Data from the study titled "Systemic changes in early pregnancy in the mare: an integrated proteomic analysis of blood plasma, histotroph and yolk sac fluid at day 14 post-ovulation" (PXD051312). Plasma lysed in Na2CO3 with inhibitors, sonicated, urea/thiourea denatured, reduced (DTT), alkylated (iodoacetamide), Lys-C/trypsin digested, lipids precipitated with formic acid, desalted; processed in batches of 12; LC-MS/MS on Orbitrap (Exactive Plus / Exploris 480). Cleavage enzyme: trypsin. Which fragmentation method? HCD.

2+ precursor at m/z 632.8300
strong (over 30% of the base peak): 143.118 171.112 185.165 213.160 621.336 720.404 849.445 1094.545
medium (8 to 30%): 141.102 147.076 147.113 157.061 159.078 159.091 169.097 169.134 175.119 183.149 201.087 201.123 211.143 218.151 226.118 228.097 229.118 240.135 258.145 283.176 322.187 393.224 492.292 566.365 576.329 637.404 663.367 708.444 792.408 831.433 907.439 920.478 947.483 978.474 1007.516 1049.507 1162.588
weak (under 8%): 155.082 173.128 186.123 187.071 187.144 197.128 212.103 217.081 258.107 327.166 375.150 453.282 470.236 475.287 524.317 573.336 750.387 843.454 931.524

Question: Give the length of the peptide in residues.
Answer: It contains 12 residues.

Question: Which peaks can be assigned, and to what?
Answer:
m/z 322.187: y_2 +RF
m/z 393.224: y_3 +A
m/z 492.292: y_4 +V
m/z 621.336: y_5 +E
m/z 720.404: y_6 +V
m/z 849.445: y_7 +E
m/z 920.478: y_8 +A
m/z 1007.516: y_9 +S
m/z 1094.545: y_10 +S
m/z 171.112: b_2 +AV
m/z 258.145: b_3 +S
m/z 831.433: y_7-H2O
m/z 240.135: b_3-H2O
m/z 327.166: b_4-H2O
m/z 143.118: a_2
m/z 159.078: internal-SA
m/z 201.087: internal-AE
m/z 201.123: internal-EV-CO
m/z 229.118: internal-EV
m/z 375.150: internal-SSAE

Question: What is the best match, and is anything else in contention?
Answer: AVSSAEVEVARF, confident

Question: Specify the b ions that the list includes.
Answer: b2 and b3.

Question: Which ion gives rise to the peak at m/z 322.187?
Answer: The ion at m/z 322.187 is y_2, corresponding to the last 2 residues (RF), charge 1+.

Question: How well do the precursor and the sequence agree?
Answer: Calculation gives m/z 632.8302, hence an error of -0.4 ppm.

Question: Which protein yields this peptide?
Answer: BAR/IMD domain-containing adapter protein 2 (BAIAP2, A0A9L0T5J6), residues 553 to 564.